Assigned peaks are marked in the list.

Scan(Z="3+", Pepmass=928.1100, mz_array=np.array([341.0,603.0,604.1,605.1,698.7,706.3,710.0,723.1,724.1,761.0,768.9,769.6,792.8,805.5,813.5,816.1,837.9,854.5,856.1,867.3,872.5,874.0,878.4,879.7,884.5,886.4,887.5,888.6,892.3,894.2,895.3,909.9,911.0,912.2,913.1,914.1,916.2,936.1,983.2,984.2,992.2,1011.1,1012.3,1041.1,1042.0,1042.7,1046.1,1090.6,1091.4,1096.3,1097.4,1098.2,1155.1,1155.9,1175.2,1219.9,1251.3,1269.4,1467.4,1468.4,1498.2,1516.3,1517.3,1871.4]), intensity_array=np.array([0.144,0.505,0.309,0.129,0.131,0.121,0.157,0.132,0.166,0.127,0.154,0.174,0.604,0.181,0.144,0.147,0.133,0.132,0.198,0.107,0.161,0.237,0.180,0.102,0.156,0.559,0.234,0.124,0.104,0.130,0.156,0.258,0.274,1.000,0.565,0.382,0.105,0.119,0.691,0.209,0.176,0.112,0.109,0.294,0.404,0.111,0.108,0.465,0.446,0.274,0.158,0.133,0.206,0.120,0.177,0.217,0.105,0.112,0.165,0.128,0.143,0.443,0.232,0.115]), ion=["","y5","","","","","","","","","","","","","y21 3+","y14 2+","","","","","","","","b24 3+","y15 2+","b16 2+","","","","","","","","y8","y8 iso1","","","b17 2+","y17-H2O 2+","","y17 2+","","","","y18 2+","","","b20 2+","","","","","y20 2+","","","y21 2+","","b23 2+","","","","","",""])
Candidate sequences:
#1 DASAENIVQSHVGHYYVPPDPMEVK: 99%
Modified residues: none
Formula: C123H184N32O40S
Calculated mass: 2781.3068 Da
Error: +0.5 ppm
Source protein: Ureidoglycolate hydrolase (KP509_04G040400, A0A8T2V452)
Location: 136-160
Protein's organism: Ceratopteris richardii
Neutral mass: 2781.308 Da
Residues the ladder does not order: D1-A4, N6-I7, Q9-S10, V12-Y16, P18-D20, P21-E23

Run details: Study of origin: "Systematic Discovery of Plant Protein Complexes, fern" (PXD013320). The origin of the sample is Ceratopteris richardii. Recorded for this sample: run type: fraction series; material: frond extract; extract: native extract, size exclusion chromatography. Protein cleavage by trypsin. Instrument | Orbitrap Fusion. The fragment scans are low resolution (about ±0.5 m/z).